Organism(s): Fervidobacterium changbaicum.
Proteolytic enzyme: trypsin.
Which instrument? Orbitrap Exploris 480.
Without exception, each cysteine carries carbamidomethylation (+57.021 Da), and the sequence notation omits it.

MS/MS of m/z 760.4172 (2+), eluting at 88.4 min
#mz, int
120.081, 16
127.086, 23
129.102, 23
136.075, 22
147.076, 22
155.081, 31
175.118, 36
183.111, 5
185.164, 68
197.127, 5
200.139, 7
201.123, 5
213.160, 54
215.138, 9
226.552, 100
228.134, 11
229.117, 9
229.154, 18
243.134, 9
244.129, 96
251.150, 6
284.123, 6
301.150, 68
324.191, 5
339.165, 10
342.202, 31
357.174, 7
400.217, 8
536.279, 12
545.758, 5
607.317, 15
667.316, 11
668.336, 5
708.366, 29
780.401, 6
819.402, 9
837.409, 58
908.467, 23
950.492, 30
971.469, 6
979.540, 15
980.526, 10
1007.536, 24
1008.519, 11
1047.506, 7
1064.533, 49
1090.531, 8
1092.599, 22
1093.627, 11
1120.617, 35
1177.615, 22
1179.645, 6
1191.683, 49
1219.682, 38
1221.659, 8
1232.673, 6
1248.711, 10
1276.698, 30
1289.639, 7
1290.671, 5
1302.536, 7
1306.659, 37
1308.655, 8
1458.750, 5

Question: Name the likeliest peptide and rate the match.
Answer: RFFSEIQVLVGPQ [0.99]

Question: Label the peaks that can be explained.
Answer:
120.081  immonium F
147.076  y1
244.129  y2
284.123  y3-NH3
301.150  y3
400.217  y4
667.316  b5
780.401  b6
908.467  b7
979.540  a8
1007.536  b8
1120.617  b9
1191.683  a10
1219.682  b10
1248.711  a11
1276.698  b11
Probable second peptide in the scan: LVELNIETAFVDR, charge 2, m/z 759.91; its peaks: y1 175.118, b2 213.160, b3 342.202, y4 536.279, y5 607.317, y6 708.366, y7 837.409, y8 950.492, y9 1064.533, y10 1177.615, y11 1306.659